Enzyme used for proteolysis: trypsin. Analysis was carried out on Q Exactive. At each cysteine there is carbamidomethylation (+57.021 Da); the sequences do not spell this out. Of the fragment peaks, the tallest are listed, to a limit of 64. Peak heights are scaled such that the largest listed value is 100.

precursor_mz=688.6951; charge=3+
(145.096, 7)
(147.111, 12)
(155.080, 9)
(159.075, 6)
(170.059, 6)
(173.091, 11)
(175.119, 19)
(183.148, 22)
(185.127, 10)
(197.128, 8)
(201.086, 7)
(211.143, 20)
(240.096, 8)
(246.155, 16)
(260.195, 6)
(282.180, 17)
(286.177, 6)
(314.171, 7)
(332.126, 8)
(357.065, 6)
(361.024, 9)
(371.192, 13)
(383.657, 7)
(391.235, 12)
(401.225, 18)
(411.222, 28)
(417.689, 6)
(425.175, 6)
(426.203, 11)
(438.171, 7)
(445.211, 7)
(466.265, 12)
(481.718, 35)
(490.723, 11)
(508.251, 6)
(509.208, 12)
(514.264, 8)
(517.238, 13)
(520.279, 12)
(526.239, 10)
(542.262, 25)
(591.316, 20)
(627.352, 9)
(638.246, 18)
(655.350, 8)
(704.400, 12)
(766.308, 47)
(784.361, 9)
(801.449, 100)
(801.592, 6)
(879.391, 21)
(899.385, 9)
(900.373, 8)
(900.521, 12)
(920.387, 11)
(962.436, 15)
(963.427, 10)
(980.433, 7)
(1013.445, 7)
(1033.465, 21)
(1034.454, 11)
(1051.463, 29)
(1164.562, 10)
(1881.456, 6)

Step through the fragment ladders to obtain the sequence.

The precursor at m/z 688.6951 with charge 3+ has a neutral mass of 2063.063 Da.

y series, C-terminal residue first, counted from water plus a proton (19.018):
y1 147.111: +128.093 = K
y2 260.195: +113.084 = L/I
y3 391.235: +131.040 = M
y4 520.279: +129.044 = E
y5 591.316: +71.037 = A
y6 704.400: +113.084 = L/I
y7 801.449: +97.049 = P
y8 900.521: +99.072 = V
Taking the last y ion from MH+ leaves 1163.55 = a gap that this step does not resolve

b ladder (N-terminus first), start = proton (1.007):
b? 438.171: +437.164 = a gap that this step does not resolve
b? 509.208: +71.037 = A
b? 638.246: +129.038 = E
b? 766.308: +128.062 = Q
b? 879.391: +113.083 = L/I
b? 980.433: +101.042 = T
b? 1051.463: +71.030 = A
b? 1164.562: +113.099 = L/I

So far the sequence reads <gap 437.164>AEQLTALVPLAEMLK, with masses in place of the unread parts. Leu and Ile weigh the same, so both are written L.

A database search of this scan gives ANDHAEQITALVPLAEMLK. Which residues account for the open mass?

- ANDH: calculated 437.166, observed 437.164
Peptide mass: 2063.072 Da (calculated).

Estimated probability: 99%
Matched peaks:
m/z 145.096: int TA-28
m/z 147.111: y1
m/z 155.080: int TA-18
m/z 173.091: int TA
m/z 183.148: int PL-28
m/z 185.127: int AL
m/z 197.128: int VP
m/z 201.086: int AE
m/z 211.143: int PL
m/z 260.195: y2
m/z 282.180: int PLA
m/z 314.171: int LAE
m/z 332.126: int AEM
m/z 371.192: int EQI
m/z 383.657: b7(2+)
m/z 391.235: y3
m/z 401.225: y7(2+)
m/z 411.222: int PLAE
m/z 438.171: b4
m/z 445.211: int LAEM
m/z 481.718: b9-18(2+)
m/z 490.723: b9(2+)
m/z 509.208: b5
m/z 517.238: b10-18(2+)
m/z 520.279: y4
m/z 526.239: b10(2+)
m/z 542.262: int PLAEM
m/z 591.316: y5
m/z 638.246: b6
m/z 704.400: y6
m/z 766.308: b7
m/z 801.449: y7
m/z 879.391: b8
m/z 900.521: y8
m/z 962.436: b9-18
m/z 963.427: b9-17
m/z 980.433: b9
m/z 1033.465: b10-18
m/z 1034.454: b10-17
m/z 1051.463: b10
m/z 1164.562: b11